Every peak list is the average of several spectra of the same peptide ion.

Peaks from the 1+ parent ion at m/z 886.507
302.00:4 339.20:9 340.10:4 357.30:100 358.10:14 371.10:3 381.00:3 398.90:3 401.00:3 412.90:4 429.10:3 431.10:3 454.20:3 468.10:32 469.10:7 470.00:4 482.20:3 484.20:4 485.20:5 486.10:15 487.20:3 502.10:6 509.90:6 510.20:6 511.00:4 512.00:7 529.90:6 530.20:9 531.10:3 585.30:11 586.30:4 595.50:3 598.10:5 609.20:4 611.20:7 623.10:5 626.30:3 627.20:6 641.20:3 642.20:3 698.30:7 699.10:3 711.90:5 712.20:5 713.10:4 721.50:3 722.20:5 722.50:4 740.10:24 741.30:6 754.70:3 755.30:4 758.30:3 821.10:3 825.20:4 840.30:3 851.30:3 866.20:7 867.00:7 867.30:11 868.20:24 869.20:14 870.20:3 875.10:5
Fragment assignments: 357.30 y3 +PLK | 486.10 y4 +E | 585.30 y5 +V | 530.20 b5 | 740.10 b7 +PL | 339.20 y3-H2O | 468.10 y4-H2O | 868.20 p-H2O | 358.10 y3 13C | 469.10 y4-H2O 13C | 487.20 y4 13C | 531.10 b5 13C | 586.30 y5 13C
First choice: MGLVEPLK
Posterior probability: 99%
PTMs: none
Chemical formula: C40H71N9O11S
Bonds covered: 4 of 7
Taxon: Escherichia coli

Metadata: Species sampled: Escherichia coli. Precursors were fragmented using CID. Expect fragment mass errors of up to 0.5 m/z.